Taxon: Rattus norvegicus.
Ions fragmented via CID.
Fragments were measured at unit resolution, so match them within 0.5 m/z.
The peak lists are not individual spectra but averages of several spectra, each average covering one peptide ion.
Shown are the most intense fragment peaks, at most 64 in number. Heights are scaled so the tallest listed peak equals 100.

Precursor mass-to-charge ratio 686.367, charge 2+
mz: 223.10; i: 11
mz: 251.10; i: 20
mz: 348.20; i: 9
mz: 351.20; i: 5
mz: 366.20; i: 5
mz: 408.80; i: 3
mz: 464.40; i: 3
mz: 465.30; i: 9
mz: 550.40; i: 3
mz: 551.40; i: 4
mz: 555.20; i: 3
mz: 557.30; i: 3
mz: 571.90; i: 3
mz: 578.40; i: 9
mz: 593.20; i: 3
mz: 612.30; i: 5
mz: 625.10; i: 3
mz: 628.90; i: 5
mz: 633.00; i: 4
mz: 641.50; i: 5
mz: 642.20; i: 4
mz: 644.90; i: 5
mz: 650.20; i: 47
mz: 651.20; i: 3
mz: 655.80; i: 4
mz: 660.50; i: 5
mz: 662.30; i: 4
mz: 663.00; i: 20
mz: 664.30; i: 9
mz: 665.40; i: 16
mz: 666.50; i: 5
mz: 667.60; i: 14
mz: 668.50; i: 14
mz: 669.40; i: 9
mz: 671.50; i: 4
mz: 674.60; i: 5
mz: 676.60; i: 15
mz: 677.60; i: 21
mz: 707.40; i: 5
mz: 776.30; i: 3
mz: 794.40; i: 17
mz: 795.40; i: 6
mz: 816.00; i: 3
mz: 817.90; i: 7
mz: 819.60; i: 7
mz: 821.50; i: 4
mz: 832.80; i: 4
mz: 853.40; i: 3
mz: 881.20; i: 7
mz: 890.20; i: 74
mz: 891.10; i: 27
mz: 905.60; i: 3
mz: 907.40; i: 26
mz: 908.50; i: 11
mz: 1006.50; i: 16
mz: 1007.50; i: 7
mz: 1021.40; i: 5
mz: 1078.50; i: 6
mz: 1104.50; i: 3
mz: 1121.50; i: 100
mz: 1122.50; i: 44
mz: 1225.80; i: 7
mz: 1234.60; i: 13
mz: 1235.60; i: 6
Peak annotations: 351.20 -> y3+; 464.40 -> y4+; 551.40 -> y5+; 665.40 -> y6+; 794.40 -> y7+; 907.40 -> y8+; 1006.50 -> y9+; 1121.50 -> y10+; 1234.60 -> y11+; 251.10 -> b2+; 366.20 -> b3+; 465.30 -> b4+; 578.40 -> b5+; 707.40 -> b6+; 821.50 -> b7+; 1021.40 -> b9+; 1078.50 -> b10+; 776.30 -> y7-H2O+; 1104.50 -> y10-NH3+; 348.20 -> b3-H2O+; 223.10 -> a2+; 550.40 -> a5+; 677.60 -> precursor-H2O++; 666.50 -> y6+ isotope; 795.40 -> y7+ isotope; 1007.50 -> y9+ isotope; 1122.50 -> y10+ isotope; 1235.60 -> y11+ isotope
Best candidate: HIDVLENSLGFK 0.99
Modified residues: none
Calculated monoisotopic mass: 1370.7194 Da
Backbone bonds with an ion: 10 of 11
From protein: Major urinary protein (P02761)
Taxon: Rattus norvegicus